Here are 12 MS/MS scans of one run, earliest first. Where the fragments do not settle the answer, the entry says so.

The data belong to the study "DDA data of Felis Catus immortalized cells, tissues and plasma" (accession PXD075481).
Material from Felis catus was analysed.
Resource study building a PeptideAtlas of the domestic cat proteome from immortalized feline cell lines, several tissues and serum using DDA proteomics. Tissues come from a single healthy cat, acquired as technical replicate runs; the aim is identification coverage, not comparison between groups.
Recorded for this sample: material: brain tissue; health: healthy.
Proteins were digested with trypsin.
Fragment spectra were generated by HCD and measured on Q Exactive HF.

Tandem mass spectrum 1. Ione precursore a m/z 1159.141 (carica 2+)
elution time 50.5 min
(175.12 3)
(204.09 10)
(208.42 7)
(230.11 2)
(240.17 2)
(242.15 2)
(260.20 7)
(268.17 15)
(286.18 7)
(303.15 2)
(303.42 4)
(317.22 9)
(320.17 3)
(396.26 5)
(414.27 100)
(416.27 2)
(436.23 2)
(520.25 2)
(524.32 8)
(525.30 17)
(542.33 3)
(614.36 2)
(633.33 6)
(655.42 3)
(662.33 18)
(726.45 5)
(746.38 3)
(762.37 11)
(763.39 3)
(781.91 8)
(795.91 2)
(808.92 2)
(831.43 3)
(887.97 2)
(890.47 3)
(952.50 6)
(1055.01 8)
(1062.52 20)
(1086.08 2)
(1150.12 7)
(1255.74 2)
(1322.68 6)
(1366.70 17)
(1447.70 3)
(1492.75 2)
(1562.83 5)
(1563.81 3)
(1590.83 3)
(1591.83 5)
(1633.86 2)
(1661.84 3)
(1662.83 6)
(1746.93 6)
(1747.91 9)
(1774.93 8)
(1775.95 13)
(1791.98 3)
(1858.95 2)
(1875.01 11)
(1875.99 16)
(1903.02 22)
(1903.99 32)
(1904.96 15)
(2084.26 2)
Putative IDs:
1. YREALEKGDVTTQVALQPGLK picked at isotope +1 (0.99)
Ions assigned: internal TQ (230.11), internal LQ (242.15), y2 (260.20), internal PGL (268.17), b2-NH3 (303.15), y3 (317.22), b2 (320.17), y4-H2O (396.26), y4 (414.27), b4 (520.25), y5-NH3 (525.30), y5 (542.33), b5 (633.33), y6 (655.42), y7 (726.45), b13^2 (746.38), b6 (762.37), b14^2 (795.91), b15^2 (831.43), b16^2 (887.97), b7 (890.47), b9 (1062.52), precursor-NH3^2 (1150.12), b14 (1590.83), b14 iso1 (1591.83), a15 (1633.86), b15 (1661.84), b15 iso1 (1662.83), a16 (1746.93), b16 (1774.93), b17 (1903.02)

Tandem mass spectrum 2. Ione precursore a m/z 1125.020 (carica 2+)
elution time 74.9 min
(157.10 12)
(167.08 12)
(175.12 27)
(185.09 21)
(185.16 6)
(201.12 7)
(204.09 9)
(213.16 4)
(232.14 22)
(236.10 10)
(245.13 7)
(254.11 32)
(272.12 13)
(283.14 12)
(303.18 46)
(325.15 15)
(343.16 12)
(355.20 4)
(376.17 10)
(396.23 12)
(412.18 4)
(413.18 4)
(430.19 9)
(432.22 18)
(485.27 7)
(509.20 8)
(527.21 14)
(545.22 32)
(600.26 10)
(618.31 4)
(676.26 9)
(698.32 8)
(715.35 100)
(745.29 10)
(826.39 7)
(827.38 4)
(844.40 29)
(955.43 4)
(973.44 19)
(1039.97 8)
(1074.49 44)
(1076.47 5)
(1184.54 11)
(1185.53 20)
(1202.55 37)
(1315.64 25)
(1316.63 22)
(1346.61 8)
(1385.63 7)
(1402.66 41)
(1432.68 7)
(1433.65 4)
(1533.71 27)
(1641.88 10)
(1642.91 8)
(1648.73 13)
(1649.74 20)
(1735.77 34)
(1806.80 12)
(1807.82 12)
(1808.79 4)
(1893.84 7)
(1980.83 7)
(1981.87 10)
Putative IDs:
1. GLPSSASDMSLQTEEPWEAGR picked at isotope +1 (0.99)
Ions assigned: internal PS-CO (157.10), internal PS-H2O (167.08), y1 (175.12), internal PS (185.09), internal SL (201.12), y2 (232.14), internal PSS-H2O (254.11), internal PSS (272.12), y3 (303.18), internal PSSA (343.16), b4 (355.20), internal EPW (413.18), internal PSSAS (430.19), y4 (432.22), internal PSSASD (545.22), y5 (618.31), y6-NH3 (698.32), y6 (715.35), y7-H2O (826.39), y7-NH3 (827.38), y7 (844.40), y8-H2O (955.43), y8 (973.44), y9 (1074.49), y10-H2O (1184.54), y10-NH3 (1185.53), y10 (1202.55), y11 (1315.64), y12-NH3 (1385.63), y12 (1402.66), y13 (1533.71), y14 (1648.73), y14 iso1 (1649.74), y15 (1735.77), y16 (1806.80), y17 (1893.84)

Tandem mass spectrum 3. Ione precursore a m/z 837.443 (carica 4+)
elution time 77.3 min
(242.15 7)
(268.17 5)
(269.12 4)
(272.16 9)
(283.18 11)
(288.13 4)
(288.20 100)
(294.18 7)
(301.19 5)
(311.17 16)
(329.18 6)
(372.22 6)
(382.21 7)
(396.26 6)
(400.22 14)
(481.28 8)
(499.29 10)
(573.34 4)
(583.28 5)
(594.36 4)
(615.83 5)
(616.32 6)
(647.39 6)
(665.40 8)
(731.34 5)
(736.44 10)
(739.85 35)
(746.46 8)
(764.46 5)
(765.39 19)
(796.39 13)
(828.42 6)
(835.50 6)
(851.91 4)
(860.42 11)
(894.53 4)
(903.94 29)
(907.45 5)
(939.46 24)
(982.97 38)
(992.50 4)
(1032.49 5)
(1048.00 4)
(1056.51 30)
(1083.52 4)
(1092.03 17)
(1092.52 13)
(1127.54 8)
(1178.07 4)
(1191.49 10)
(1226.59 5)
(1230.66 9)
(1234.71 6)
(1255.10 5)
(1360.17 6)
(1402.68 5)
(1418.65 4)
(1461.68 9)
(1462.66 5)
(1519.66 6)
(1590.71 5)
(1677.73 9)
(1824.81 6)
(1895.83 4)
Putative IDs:
1. GASLAVKPLGPTAAFSASQIPSEREDAQYDLR picked at isotope +1 (0.99)
Ions assigned: internal QI (242.15), internal PLG (268.17), y2 (288.20), a4 (301.19), b4-H2O (311.17), b4 (329.18), a5 (372.22), b5-H2O (382.21), internal AVKP (396.26), b5 (400.22), b6-H2O (481.28), b6 (499.29), b13-H2O^2 (573.34), y9^2 (583.28), y12-NH3^2 (731.34), y12^2 (739.85), y6 (765.39), y13^2 (796.39), y14-NH3^2 (851.91), y14^2 (860.42), b10 (894.53), y15^2 (903.94), y16^2 (939.46), y17^2 (982.97), y18-NH3^2 (1048.00), y18^2 (1056.51), y19-NH3^2 (1083.52), y19^2 (1092.03), y20^2 (1127.54), y21^2 (1178.07), y22^2 (1226.59), b14 (1234.71), y23^2 (1255.10), y25^2 (1360.17), y12-NH3 (1461.68)

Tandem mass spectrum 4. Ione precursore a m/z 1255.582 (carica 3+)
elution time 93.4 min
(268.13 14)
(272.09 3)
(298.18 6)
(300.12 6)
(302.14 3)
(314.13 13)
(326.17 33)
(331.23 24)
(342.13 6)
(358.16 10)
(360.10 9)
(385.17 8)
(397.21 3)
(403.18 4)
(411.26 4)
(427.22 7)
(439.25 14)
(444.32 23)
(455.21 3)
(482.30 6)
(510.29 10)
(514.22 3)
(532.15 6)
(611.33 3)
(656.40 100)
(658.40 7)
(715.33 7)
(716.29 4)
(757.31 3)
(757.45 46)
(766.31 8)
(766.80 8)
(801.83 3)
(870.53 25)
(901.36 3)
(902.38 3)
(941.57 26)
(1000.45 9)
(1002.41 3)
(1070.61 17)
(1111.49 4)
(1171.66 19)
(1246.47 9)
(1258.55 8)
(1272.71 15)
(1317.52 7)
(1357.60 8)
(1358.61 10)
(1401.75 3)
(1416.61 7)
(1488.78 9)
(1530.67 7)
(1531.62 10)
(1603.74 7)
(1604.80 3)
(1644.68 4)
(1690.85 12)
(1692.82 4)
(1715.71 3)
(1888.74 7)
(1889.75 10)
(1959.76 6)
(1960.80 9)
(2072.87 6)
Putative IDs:
1. IDEPSTPYHSMVGDDEDALSDSETTEALTPDILAK picked at isotope +2 (0.99)
Ions assigned: internal TEA (302.14), internal EPS (314.13), internal PDI (326.17), y3 (331.23), internal DEP (342.13), b3 (358.16), internal DDE (360.10), internal LSDS (403.18), a4 (427.22), internal PDIL (439.25), y4 (444.32), b4 (455.21), internal PDILA (510.29), y6 (656.40), internal PYHSMV (715.33), y7 (757.45), y8 (870.53), y9 (941.57), y10 (1070.61), y11 (1171.66), b11 (1258.55), y12 (1272.71), b12 (1357.60), b12 iso1 (1358.61), y13 (1401.75), y14 (1488.78), b15 (1644.68), y16 (1690.85), b17 (1888.74), b17 iso1 (1889.75), b19 (2072.87)

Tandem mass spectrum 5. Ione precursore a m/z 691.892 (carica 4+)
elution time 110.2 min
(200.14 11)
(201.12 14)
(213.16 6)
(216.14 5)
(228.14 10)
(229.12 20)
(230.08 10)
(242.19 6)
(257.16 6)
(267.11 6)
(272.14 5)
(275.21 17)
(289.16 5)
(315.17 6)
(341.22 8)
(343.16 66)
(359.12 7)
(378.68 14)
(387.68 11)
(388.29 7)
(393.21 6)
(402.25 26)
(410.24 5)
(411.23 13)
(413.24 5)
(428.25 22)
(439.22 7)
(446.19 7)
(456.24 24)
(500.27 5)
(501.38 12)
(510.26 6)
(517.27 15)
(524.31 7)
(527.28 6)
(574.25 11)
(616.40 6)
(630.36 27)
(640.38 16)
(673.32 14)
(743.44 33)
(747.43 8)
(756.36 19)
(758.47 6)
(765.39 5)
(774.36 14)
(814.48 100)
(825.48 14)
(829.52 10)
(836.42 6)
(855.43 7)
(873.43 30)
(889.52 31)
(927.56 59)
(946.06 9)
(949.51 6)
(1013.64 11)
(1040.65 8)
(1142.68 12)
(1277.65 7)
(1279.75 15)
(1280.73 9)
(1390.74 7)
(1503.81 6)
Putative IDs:
1. SKDDQVTVIGAGVTLHEALAAADLLKK picked at isotope +1 (0.99)
Ions assigned: b2 (216.14), internal AGV (228.14), y2 (275.21), internal VIGA (341.22), internal DQV (343.16), internal DDQ (359.12), b7-H2O^2 (378.68), b7^2 (387.68), y3 (388.29), internal ADLL (413.24), internal QVTV (428.25), b4 (446.19), y4 (501.38), b5 (574.25), y5 (616.40), y12^2 (640.38), b6 (673.32), y14^2 (747.43), b7-H2O (756.36), y7 (758.47), b7 (774.36), y16^2 (825.48), y8 (829.52), b8-H2O (855.43), b8 (873.43), y18^2 (889.52), y19^2 (946.06), y10 (1013.64), y11 (1142.68), y12 (1279.75)

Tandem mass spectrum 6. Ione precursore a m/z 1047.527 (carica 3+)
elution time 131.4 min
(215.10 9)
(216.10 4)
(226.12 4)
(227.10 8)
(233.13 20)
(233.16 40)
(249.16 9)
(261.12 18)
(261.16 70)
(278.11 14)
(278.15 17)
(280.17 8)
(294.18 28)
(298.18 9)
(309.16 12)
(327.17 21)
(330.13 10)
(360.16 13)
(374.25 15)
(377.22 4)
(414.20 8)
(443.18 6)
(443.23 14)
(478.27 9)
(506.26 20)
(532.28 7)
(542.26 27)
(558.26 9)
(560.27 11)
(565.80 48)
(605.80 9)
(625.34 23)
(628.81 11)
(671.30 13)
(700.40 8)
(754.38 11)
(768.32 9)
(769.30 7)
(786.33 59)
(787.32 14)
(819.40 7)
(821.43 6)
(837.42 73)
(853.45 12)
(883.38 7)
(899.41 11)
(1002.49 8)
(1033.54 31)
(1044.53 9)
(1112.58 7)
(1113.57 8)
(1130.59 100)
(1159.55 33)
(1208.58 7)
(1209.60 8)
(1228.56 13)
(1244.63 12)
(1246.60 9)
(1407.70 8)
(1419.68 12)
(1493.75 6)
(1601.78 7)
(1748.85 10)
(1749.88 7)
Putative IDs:
1. LFLPTQSQEDPYLSIYNPPVPDFTVMK picked at isotope +1 (0.99)
Ions assigned: internal QS (216.10), a2 (233.16), y2-NH3 (261.12), b2 (261.16), internal YN (278.11), y2 (278.15), internal PPV (294.18), internal NPP (309.16), internal PTQ (327.17), internal PDF (360.16), b3 (374.25), y3 (377.22), internal PTQS (414.20), y4 (478.27), internal PPVPD (506.26), internal PTQSQ (542.26), internal PDFTV (560.27), y10^2 (565.80), y5 (625.34), internal PTQSQE (671.30), b6 (700.40), y7-H2O (819.40), y7 (837.42), y9 (1033.54), b9 (1044.53), y10-H2O (1112.58), y10-NH3 (1113.57), y10 (1130.59), b10 (1159.55), y11 (1244.63), y12 (1407.70), b12 (1419.68), b14-H2O (1601.78)

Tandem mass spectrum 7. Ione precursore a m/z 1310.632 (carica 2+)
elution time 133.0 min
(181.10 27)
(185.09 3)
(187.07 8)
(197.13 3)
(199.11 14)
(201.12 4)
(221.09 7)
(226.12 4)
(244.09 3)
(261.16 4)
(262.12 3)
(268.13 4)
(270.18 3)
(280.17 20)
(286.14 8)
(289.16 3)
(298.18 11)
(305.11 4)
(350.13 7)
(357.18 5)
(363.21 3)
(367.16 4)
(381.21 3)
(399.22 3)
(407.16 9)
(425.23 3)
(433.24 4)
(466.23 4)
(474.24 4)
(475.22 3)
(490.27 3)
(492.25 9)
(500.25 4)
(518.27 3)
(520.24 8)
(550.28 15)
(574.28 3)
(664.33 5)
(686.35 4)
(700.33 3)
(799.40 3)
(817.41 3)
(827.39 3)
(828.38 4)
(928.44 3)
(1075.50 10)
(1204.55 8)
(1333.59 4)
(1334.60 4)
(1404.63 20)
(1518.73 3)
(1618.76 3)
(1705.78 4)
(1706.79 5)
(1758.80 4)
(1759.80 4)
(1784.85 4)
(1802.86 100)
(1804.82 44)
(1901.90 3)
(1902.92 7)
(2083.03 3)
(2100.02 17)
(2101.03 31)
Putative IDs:
1. YGIGEPTVPSTIAEEFTYNPFMR picked at isotope +1 (0.99)
Ions assigned: internal PT-H2O (181.10), internal PS (185.09), internal GE (187.07), internal VP (197.13), internal PT (199.11), internal TV (201.12), b2 (221.09), internal PST-H2O (268.13), internal PTV-H2O (280.17), internal PST (286.14), internal PTV (298.18), internal GIGE (357.18), internal PSTI (399.22), a5 (492.25), b5 (520.24), y4 (550.28), y5 (664.33), b7-H2O (700.33), b8-H2O (799.40), b8 (817.41), y6 (827.39), y7 (928.44), y8 (1075.50), y9 (1204.55), y10 (1333.59), y10 iso1 (1334.60), y11 (1404.63), y13 (1618.76), y14 (1705.78), y14 iso1 (1706.79), y15-H2O (1784.85), y15 (1802.86), y16 (1901.90), y18 (2100.02), y18 iso1 (2101.03)

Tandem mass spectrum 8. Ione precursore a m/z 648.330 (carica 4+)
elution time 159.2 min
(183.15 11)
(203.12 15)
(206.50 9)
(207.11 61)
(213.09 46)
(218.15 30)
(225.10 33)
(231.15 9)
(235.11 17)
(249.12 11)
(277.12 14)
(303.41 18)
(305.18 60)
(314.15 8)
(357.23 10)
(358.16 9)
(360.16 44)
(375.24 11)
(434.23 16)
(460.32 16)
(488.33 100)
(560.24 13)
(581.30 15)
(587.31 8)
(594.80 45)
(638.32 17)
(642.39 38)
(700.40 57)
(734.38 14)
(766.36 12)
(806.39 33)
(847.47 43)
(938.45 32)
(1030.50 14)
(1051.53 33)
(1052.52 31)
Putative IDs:
1. KFVIPDFMSFTSHIDELFESAK picked at isotope +2 (0.99)
Ions assigned: internal SF-CO (207.11), internal PD (213.09), y2 (218.15), internal SH (225.10), internal SF (235.11), internal FT (249.12), internal FE (277.12), y3 (305.18), b3-H2O (357.23), internal IDE (358.16), internal PDF (360.16), b3 (375.24), y4 (434.23), b4 (488.33), y5 (581.30), y10^2 (594.80), y11^2 (638.32), b6 (700.40), y7-NH3 (806.39), b7 (847.47), y8 (938.45), y9 (1051.53)

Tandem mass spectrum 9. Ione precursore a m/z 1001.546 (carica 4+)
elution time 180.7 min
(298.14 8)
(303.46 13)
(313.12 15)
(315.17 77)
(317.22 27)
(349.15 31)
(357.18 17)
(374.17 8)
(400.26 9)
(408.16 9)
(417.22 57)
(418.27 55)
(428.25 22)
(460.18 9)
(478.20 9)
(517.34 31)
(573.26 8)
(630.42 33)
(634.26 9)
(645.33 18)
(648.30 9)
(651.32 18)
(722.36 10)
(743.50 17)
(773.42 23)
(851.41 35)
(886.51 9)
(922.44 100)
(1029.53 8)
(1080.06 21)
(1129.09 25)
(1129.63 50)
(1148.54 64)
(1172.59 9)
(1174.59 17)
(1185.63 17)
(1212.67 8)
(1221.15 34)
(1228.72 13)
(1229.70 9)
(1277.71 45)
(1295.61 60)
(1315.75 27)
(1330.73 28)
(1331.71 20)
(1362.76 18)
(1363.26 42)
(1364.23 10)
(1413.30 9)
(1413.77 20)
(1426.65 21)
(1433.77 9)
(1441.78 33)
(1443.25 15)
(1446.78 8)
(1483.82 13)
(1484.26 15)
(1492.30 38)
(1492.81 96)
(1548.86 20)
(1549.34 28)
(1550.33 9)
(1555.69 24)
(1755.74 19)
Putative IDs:
1. SLNIESNFITGTGILALVEALRENDTLTEIKIDNQR picked at isotope +2 (0.85)
2. SLNIESN[Deamidated]FITGTGILALVEALRENDTLTEIKIDNQR picked at isotope +1 (0.10)
The extra dalton could be deamidation or an isotope peak.
Ions assigned (top candidate): b3-NH3 (298.14), b3 (315.17), internal SNF (349.15), internal NIE (357.18), y3 (417.22), b4 (428.25), internal ESNF (478.20), y5 (645.33), y6 (773.42), y7 (886.51), y19^2 (1129.09), y20^2 (1185.63), y10-NH3 (1212.67), y21^2 (1221.15), y10 (1229.70), y22^2 (1277.71), y11 (1330.73), y24^2 (1362.76), y24^2 iso1 (1363.26), y26^2 (1441.78), b27^2 (1443.25), y27-NH3^2 (1483.82), y27^2 (1492.30), y27^2 iso1 (1492.81), y28^2 (1548.86)

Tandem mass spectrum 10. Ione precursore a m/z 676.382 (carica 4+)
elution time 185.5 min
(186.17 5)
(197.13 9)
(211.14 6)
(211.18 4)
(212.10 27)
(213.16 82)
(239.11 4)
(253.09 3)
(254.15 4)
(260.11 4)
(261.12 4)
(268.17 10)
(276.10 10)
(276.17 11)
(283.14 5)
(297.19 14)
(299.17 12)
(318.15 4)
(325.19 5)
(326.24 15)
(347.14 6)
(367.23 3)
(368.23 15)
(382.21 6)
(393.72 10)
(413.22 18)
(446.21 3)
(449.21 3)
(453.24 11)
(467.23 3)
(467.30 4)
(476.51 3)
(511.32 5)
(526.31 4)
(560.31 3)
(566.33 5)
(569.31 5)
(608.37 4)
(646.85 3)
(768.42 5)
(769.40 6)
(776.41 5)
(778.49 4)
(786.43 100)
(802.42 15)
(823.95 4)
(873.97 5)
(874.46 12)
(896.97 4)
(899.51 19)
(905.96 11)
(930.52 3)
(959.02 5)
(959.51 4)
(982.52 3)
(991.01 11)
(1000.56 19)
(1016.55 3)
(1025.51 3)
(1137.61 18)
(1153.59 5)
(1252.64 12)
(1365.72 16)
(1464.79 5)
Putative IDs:
1. LVLAGGPLGLM[Oxidation]QAVLDHTIPYLHTR picked at isotope +1 (0.99)
Ions assigned: internal PL (211.14), internal GGP (212.10), b2 (213.16), internal HT (239.11), internal DH (253.09), internal PY (261.12), internal GPL (268.17), internal M[Oxidation]Q (276.10), y2 (276.17), internal AGGP (283.14), internal QAV (299.17), internal GGPL (325.19), b3 (326.24), internal M[Oxidation]QA (347.14), y6^2 (393.72), y3 (413.22), internal GLM[Oxidation]Q (446.21), internal LDHT (467.23), b6 (511.32), y4 (526.31), y9-H2O^2 (560.31), y9^2 (569.31), b7 (608.37), y13^2 (768.42), y6-NH3 (769.40), b9 (778.49), y6 (786.43), y14-NH3^2 (823.95), y15-H2O^2 (896.97), y7 (899.51), y15^2 (905.96), y17-CH4SO^2 (959.02), y17-NH3^2 (982.52), y17^2 (991.01), y8 (1000.56), y9 (1137.61), y10 (1252.64), y11 (1365.72), y12 (1464.79)

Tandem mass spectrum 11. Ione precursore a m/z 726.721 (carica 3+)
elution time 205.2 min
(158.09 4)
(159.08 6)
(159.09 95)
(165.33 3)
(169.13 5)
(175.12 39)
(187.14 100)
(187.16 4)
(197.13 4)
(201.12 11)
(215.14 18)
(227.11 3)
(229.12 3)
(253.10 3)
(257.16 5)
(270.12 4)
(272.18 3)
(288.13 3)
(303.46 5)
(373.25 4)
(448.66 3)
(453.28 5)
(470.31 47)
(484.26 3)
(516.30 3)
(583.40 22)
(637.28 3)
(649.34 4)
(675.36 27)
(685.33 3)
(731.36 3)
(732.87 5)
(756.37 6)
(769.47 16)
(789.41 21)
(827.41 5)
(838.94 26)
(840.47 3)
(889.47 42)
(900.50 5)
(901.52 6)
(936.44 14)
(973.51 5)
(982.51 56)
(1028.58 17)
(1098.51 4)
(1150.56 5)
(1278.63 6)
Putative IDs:
1. TLWTVLDAIDQMWLPVVR with a sodium ion in place of a proton (+21.982 Da); the site is not settled (0.90)
Ions assigned: y1-NH3 (158.09), immonium W (159.09), y1 (175.12), a2 (187.14), b2-H2O (197.13), internal TV (201.12), b2 (215.14), internal LD (229.12), y2-NH3 (257.16), internal WT-H2O (270.12), internal WT (288.13), y3 (373.25), y4-NH3 (453.28), y4 (470.31), b4-H2O (484.26), y5 (583.40), y11^2 (675.36), y12^2 (732.87), y6 (769.47), y13^2 (789.41), y14^2 (838.94), y15^2 (889.47), y7 (900.50), y16-H2O^2 (973.51), y16^2 (982.51), y8 (1028.58), b10 (1150.56), b11 (1278.63)

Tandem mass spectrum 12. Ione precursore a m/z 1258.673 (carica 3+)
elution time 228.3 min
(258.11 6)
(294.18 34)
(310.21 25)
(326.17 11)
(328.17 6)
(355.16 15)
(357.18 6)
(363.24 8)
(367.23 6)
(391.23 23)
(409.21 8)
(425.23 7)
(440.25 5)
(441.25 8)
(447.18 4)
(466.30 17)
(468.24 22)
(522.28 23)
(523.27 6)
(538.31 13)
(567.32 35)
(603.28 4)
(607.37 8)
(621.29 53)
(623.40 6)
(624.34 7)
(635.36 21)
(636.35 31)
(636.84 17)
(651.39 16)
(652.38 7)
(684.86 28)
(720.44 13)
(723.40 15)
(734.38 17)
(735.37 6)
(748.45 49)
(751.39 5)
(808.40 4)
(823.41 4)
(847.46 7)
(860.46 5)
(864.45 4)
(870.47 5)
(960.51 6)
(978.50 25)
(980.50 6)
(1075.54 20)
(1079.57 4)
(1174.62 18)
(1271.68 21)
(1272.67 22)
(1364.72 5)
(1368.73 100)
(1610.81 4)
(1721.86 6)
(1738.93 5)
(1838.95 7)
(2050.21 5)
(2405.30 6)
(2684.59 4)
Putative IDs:
1. AADPLVGVFLWGVAHSINELSQVPPPVMLLPDDFK picked at isotope +2 (0.70)
2. AADPLVGVFLWGVAHSIN[Deamidated]ELSQVPPPVMLLPDDFK picked at isotope +1 (0.15)
The extra dalton could be deamidation or an isotope peak.
Ions assigned (top candidate): b3 (258.11), y2 (294.18), internal PLV (310.21), internal DPL (326.17), internal PVM (328.17), b4 (355.16), internal INE (357.18), internal PLVG (367.23), internal VPPP (391.23), y3 (409.21), a5 (440.25), internal PVML (441.25), internal PLVGV (466.30), b5 (468.24), internal PPPVM (522.28), internal PPVML (538.31), b6 (567.32), y5-H2O (603.28), y5 (621.29), b7 (624.34), internal PPPVML (635.36), y11^2 (636.35), internal PPVMLL (651.39), y12^2 (684.86), b8 (723.40), y6 (734.38), y7 (847.46), b9 (870.47), y8 (978.50), b19-NH3^2 (980.50), y10 (1174.62), y11 (1271.68), y12 (1368.73)